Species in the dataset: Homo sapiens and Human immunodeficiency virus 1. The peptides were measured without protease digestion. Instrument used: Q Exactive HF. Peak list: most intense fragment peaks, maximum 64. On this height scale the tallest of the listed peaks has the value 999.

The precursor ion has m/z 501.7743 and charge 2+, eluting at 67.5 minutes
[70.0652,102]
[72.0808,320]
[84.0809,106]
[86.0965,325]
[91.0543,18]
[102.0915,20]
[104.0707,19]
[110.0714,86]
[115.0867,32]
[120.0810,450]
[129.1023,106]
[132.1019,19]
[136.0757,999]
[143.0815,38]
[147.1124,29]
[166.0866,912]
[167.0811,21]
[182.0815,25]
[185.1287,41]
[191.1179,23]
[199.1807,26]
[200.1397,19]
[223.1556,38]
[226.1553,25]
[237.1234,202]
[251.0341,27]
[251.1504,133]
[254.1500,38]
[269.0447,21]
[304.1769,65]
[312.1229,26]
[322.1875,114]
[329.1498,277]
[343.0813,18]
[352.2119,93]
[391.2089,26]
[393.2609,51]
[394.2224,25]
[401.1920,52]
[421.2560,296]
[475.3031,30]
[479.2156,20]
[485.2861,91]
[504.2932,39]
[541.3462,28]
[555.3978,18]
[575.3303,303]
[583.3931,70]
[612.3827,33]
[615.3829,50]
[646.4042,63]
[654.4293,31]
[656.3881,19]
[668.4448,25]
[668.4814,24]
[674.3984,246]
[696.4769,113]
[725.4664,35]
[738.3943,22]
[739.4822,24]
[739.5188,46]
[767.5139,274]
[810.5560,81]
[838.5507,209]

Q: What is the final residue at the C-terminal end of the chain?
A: F = phenylalanine.

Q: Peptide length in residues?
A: The peptide has 9 residues.

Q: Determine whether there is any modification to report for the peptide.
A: None.

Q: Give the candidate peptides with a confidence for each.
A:
* HLAVPGVYF, probability 0.99

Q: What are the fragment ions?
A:
immonium P	70.0652
immonium V	72.0808
immonium L/I	86.0965
immonium H	110.0714
immonium F	120.0810
immonium Y	136.0757
y1	166.0866
LA internal	185.1287
a2	223.1556
b2	251.1504
VPG internal	254.1500
b3-H2O	304.1769
b3	322.1875
y2	329.1498
a4	393.2609
b4	421.2560
b6	575.3303
a7	646.4042
b7-H2O	656.3881
b7	674.3984

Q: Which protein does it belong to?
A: UBX domain-containing protein 6 (UBXN6, Q9BZV1, Homo sapiens), residues 115 to 123.